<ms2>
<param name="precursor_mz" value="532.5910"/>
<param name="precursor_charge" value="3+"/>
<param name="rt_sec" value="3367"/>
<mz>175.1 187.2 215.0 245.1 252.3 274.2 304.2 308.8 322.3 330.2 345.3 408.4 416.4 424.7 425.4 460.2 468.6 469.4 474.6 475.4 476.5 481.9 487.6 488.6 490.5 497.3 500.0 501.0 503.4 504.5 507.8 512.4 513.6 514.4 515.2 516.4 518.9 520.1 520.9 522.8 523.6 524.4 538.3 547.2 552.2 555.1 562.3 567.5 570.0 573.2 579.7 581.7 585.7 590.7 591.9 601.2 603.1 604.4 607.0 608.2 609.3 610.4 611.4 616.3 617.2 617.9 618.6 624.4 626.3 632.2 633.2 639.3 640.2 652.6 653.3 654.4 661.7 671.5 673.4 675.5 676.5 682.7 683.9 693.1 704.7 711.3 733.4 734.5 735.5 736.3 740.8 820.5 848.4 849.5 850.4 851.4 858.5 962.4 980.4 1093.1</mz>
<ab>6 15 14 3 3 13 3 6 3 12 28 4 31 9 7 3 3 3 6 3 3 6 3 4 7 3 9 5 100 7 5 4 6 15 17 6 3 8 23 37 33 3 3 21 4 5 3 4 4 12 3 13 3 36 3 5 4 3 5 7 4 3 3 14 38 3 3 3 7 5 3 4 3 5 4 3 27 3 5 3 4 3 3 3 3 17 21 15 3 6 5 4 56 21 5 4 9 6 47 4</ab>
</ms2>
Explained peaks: 175.1 y1, 274.2 y2, 345.3 y3, 416.4 y4, 503.4 y5, 616.3 y6, 573.2 b5, 736.3 b6, 980.4 b8, 547.2 b9^2, 590.7 b10^2, 661.7 b12^2, 711.3 b13^2, 617.2 b11-18^2 or y11-18^2, 504.5 y5+i
Assignment: QSELDYDEISAAVR (very strong, 99%)
Chemical formula: C67H106N18O27 | Calculated monoisotopic mass: 1594.7475 Da | Error: +2.3 ppm | Explained intensity: 40% | Cleavages seen: 8 of 13 | Residues whose order the peaks leave open: Q1-D5, D7-E8

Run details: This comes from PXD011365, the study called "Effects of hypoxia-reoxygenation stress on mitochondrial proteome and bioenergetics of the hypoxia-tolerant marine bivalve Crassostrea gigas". The sample under study is from Magallana gigas. Sample conditions: material: gill mitochondria. Cleavage enzyme: trypsin. These are CID spectra. Fragments were measured at unit resolution, so match them within 0.5 m/z.